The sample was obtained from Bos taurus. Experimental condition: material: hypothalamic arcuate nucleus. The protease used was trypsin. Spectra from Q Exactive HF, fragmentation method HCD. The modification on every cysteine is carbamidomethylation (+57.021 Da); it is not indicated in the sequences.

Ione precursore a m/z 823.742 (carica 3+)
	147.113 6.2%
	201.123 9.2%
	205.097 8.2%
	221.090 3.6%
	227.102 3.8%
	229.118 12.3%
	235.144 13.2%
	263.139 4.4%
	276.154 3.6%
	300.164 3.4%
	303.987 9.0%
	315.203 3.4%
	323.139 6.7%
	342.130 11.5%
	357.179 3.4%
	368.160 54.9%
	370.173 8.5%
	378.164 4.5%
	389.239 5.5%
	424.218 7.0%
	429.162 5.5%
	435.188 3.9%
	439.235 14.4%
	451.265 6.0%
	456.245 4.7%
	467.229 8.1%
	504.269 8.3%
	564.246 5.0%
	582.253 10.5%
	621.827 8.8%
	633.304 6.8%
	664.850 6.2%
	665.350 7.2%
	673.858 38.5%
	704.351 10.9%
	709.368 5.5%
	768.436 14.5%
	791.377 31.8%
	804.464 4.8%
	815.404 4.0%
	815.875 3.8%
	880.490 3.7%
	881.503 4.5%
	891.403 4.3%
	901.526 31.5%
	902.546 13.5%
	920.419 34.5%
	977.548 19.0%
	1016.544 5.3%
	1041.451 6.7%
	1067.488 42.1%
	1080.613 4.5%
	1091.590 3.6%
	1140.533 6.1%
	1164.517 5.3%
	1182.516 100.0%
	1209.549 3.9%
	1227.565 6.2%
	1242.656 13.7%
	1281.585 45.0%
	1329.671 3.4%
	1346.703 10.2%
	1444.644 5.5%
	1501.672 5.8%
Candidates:
  GLTM[+15.9949]LDHEQVSPEDPGAQFLIR [90%]
Modified residues: oxidation on M4; Calculated monoisotopic mass: 2468.2006 Da; Backbone bonds with an ion: 6 of 21; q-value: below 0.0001; Source protein: SUMO-activating enzyme subunit 1 (SAE1, A2VE14); Neutral mass: 2468.204 Da
Peak assignments: 451.265 [y8²⁺] | 621.827 [y11²⁺] | 665.350 [y12²⁺] | 804.464 [y7] | 901.526 [y8] | 1016.544 [y9] | 1041.451 [b9] | 1140.533 [b10] | 1209.549 [b11-H2O] | 1227.565 [b11] | 1242.656 [y11] | 1329.671 [y12]
Further peaks fit a co-eluting peptide: DLAPGTNPPFLVYNK (2+), giving 147.113 [y1] | 229.118 [b2] | 424.218 [y3] | 880.490 [y7] | 977.548 [y8] | 1091.590 [y9] | 1346.703 [y12]